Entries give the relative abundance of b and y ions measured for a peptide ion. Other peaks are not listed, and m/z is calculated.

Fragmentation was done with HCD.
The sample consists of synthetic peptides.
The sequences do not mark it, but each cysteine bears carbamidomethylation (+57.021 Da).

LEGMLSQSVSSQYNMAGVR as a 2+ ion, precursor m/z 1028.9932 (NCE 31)
	175.119;17 y(1)
	243.134;13 b(2)
	274.187;3 y(2)
	300.155;63 b(3)
	331.209;16 y(3)
	402.246;19 y(4)
	431.196;21 b(4)
	533.286;10 y(5)
	544.280;5 b(5)
	631.312;3 b(6)
	647.329;17 y(6)
	759.371;3 b(7)
	810.393;24 y(7)
	846.403;2 b(8)
	938.451;15 y(8)
	945.471;1 b(9)
	1025.483;36 y(9)
	1112.515;100 y(10)
	1211.584;42 y(11)
	1298.616;73 y(12)
	1410.657;4 b(13)
	1426.674;26 y(13)
	1513.706;61 y(14)
	1626.790;16 y(15)
	1757.831;1 y(16)
	1814.852;2 y(17)

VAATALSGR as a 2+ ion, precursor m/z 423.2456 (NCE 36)
	171.113;94 b(2)
	175.119;31 y(1)
	232.140;9 y(2)
	242.150;11 b(3)
	319.172;35 y(3)
	343.198;2 b(4)
	414.235;3 b(5)
	432.257;52 y(4)
	503.294;66 y(5)
	604.341;61 y(6)
	675.378;100 y(7)
	746.416;55 y(8)

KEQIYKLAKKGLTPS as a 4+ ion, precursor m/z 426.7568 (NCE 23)
	106.050;3 y(1)
	203.103;28 y(2)
	258.145;1 b(2)
	301.679;1 y(6)^2
	304.150;1 y(3)
	368.225;1 b(9)^3
	386.203;1 b(3)
	395.727;1 b(6)^2
	401.245;1 y(8)^2
	402.580;1 y(11)^3
	410.924;2 b(10)^3
	429.931;1 b(11)^3
	452.269;2 b(7)^2
	457.787;1 y(9)^2
	467.626;4 b(12)^3
	487.787;1 b(8)^2
	499.287;3 b(4)
	501.308;100 b(13)^3
	521.835;1 y(10)^2
	525.975;1 y(14)^3
	533.659;4 b(14)^3
	551.835;1 b(9)^2
	602.351;1 y(6)
	603.366;1 y(11)^2
	662.351;1 b(5)
	700.935;1 b(12)^2
	751.459;1 b(13)^2
	790.446;1 b(6)

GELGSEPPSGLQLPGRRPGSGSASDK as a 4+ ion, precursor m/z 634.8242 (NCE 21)
	187.071;10 b(2)
	300.155;9 b(3)
	357.177;4 b(4)
	444.209;4 b(5)
	573.251;12 b(6)
	622.998;4 y(19)^3
	655.348;100 y(20)^3
	698.363;14 y(21)^3
	727.373;16 y(22)^3
	746.380;51 y(23)^3
	784.075;12 y(24)^3
	982.519;2 y(20)^2

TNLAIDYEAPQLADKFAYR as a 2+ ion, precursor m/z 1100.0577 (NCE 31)
	175.119;15 y(1)
	216.098;53 b(2)
	329.182;56 b(3)
	338.182;6 y(2)
	400.219;46 b(4)
	409.219;8 y(3)
	513.303;9 b(5)
	556.288;12 y(4)
	604.825;7 y(10)^2
	628.330;10 b(6)
	640.343;9 y(11)^2
	684.383;29 y(5)
	704.865;2 y(12)^2
	786.396;11 y(13)^2
	799.410;11 y(6)
	843.910;5 y(14)^2
	870.447;13 y(7)
	900.452;9 y(15)^2
	920.436;6 b(8)
	935.970;7 y(16)^2
	983.531;5 y(8)
	991.473;3 b(9)
	992.512;6 y(17)^2
	1208.642;100 y(10)
	1279.679;49 y(11)
	1408.722;25 y(12)
	1571.785;21 y(13)
	1686.812;44 y(14)
	1799.896;13 y(15)
	1870.933;3 y(16)

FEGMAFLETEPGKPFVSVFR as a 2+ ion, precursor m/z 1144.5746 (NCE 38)
	175.119;16 y(1)
	277.118;24 b(2)
	322.187;5 y(2)
	334.140;57 b(3)
	421.256;5 y(3)
	465.180;4 b(4)
	508.288;13 y(4)
	536.217;5 b(5)
	607.356;5 y(5)
	851.477;47 y(7)
	979.572;4 y(8)
	1036.594;7 y(9)
	1133.647;100 y(10)
	1262.689;14 y(11)
	1363.737;29 y(12)
	1492.779;30 y(13)
	1605.864;21 y(14)
	1752.932;6 y(15)